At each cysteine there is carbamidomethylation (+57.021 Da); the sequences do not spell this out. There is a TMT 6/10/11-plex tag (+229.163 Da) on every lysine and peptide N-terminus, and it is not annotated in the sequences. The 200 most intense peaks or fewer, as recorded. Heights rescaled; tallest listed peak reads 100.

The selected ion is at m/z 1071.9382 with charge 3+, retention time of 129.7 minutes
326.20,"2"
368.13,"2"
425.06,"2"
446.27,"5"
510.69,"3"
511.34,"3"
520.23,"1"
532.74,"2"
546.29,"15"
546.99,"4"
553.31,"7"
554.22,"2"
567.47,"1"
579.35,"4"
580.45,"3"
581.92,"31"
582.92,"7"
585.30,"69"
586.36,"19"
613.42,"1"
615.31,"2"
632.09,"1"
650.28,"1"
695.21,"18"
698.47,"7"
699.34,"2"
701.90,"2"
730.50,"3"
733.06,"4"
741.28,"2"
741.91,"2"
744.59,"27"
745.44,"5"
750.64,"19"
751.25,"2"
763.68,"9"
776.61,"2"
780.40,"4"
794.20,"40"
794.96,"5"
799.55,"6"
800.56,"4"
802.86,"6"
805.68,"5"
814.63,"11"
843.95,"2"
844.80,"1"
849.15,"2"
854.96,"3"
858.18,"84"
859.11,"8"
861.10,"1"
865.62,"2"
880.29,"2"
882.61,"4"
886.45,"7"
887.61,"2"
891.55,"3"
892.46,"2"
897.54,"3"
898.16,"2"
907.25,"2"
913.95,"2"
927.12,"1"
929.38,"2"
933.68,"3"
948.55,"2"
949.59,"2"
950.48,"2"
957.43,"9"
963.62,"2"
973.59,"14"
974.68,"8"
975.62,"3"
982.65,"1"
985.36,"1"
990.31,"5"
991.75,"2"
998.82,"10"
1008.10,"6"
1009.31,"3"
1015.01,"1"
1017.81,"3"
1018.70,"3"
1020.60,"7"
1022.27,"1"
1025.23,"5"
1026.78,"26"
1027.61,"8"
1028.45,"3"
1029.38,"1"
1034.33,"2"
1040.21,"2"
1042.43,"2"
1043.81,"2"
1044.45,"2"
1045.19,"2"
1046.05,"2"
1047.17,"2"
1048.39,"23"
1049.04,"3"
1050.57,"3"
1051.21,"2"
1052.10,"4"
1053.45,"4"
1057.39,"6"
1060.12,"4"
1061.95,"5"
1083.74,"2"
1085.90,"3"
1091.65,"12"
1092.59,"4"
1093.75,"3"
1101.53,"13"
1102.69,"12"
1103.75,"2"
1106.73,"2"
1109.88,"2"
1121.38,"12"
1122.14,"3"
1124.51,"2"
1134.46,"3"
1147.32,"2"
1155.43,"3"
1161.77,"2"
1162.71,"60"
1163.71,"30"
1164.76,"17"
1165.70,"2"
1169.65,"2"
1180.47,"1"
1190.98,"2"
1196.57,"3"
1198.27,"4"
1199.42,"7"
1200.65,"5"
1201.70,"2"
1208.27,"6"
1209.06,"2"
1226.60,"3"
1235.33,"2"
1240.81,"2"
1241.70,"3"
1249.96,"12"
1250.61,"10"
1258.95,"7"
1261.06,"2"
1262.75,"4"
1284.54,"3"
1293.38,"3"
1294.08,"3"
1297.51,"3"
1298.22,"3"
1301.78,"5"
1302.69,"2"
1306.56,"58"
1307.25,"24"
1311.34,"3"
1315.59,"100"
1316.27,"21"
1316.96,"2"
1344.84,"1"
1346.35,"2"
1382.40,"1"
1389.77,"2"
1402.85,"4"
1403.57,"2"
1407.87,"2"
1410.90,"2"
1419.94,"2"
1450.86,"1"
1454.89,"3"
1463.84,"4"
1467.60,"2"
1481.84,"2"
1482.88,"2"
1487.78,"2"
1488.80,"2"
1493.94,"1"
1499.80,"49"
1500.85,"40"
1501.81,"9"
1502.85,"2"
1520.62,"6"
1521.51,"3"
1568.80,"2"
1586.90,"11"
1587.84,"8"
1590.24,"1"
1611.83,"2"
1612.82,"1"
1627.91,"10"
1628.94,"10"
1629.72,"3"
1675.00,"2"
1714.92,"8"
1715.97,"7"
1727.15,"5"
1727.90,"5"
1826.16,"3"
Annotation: 585.30 (y5), 698.47 (y6 +I), 799.55 (y7 +T), 886.45 (y8 +S), 973.59 (y9 +S), 1101.53 (y10 +Q), 1301.78 (y12 +TV), 1402.85 (y13 +T), 1499.80 (y14 +P), 750.64 (y14^2), 1627.91 (y15 +Q), 814.63 (y15^2), 1026.78 (y19^2), 579.35 (b3 +VLH), 763.68 (b5 +AL), 891.55 (b6 +Q), 1020.60 (b7 +E), 1091.65 (b8 +A), 546.29 (b8^2), 1162.71 (b9 +A), 581.92 (b9^2), 695.21 (b11^2 +PE), 744.59 (b12^2 +V), 1586.90 (b13 +V), 794.20 (b13^2), 1714.92 (b14 +Q), 858.18 (b14^2), 957.43 (b16^2 +PT), 1121.38 (b19^2 +TVQ), 1208.27 (b21^2 +SS), 1315.59 (b23^2 +TI), 1463.84 (b26^2 +PSL), 1241.70 (b10-H2O), 998.82 (b17-H2O^2), 1306.56 (b23-H2O^2 or b23-NH3^2), 586.36 (y5 13C), 699.34 (y6 13C), 887.61 (y8 13C), 892.46 (b6 13C), 974.68 (y9 13C), 1092.59 (b8 13C), 1163.71 (b9 13C), 1302.69 (y12 13C), 1500.85 (y14 13C), 1587.84 (b13 13C), 1628.94 (y15 13C), 1715.97 (b14 13C)
Best match: VLHALQEAAPEVVQPTTVQSSTIPSLLR - 0.99
Modifications: only the fixed ones | Formula: C140[13C]4H242N37[15N]O44 | Cleavages seen: 19 of 27 | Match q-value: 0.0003 | Protein match: Probable ATP-dependent RNA helicase DDX28 (DDX28, Q9NUL7) | Protein positions: 137-164 | Order not shown by the fragments: V1-H3, A4-L5, P10-E11, T17-V18, P24-L26, L27-R28

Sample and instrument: Organism of origin: Homo sapiens. Recorded for this sample: fraction: 18. Protease for the digest: trypsin. Fragment spectra were generated by CID and measured on Orbitrap Fusion Lumos. The fragment scans are low resolution (about ±0.5 m/z).